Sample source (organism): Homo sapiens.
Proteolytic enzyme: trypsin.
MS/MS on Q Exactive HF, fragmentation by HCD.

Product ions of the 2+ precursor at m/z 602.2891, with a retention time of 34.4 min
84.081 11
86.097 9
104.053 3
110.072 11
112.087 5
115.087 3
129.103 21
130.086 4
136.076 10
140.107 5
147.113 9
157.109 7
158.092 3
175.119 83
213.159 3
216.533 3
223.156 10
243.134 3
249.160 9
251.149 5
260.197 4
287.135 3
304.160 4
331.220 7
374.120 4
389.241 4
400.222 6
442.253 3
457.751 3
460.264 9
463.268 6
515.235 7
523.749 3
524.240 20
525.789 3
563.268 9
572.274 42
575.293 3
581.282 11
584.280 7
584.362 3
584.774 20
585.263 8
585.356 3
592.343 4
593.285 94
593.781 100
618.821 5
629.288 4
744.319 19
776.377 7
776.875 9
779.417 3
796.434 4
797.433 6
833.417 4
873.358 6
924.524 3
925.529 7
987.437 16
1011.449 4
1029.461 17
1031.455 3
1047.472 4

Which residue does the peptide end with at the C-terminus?
Arginine, R.

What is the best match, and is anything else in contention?
[-17.0265]-QMMVRDERR, probability 95%

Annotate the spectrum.
175.119 (y1+ +R); 331.220 (y2+ +R); 460.264 (y3+ +E); 575.293 (y4+ +D); 374.120 (b3+ +[-17.0265]-QMM); 629.288 (b5+ +VR); 744.319 (b6+ +D); 873.358 (b7+ +E); 1029.461 (b8+ +R); 515.235 (b8++); 157.109 (y1-H2O+); 158.092 (y1-NH3+); 442.253 (y3-H2O+); 1011.449 (b8-H2O+); 593.285 (p-H2O++); 593.781 (p-NH3++); 104.053 (immonium M); 112.087 (immonium R-NH3)

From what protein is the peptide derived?
Calumenin (CALU, O43852), residues 151 to 159.

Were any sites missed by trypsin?
2; cleavage was missed after R5 and R8.

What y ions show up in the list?
y1, y2, y3 and y4.